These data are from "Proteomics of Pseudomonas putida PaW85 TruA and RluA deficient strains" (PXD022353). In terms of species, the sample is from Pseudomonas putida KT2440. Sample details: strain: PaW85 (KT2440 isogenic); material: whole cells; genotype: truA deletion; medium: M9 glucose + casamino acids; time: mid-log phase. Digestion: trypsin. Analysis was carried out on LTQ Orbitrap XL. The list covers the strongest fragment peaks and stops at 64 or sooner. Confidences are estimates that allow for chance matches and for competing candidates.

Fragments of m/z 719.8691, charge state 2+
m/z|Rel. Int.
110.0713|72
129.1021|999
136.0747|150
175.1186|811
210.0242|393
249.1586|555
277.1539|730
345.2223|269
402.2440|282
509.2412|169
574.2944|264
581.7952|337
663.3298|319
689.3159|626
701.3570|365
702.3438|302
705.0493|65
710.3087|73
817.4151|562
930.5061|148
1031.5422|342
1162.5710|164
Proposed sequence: LYMTLKDGDAVGR, probability 0.99
Mods: none
Monoisotopic mass: 1437.7286 Da
Precursor mass error: -3.4 ppm
Share of listed intensity explained: 68%
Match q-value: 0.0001
From protein: Glycosyl transferase (PP_1786, Q88LZ0)
Precursor neutral mass: 1437.724 Da
Stretches of unproven order: G8-D9, A10-G12
Fragment ions: 175.1186 -> y1; 402.2440 -> y4; 574.2944 -> y6; 689.3159 -> y7; 817.4151 -> y8; 930.5061 -> y9; 1031.5422 -> y10; 1162.5710 -> y11; 581.7952 -> y11++; 663.3298 -> y12++; 277.1539 -> b2; 509.2412 -> b4; 249.1586 -> a2; 136.0747 -> Y immonium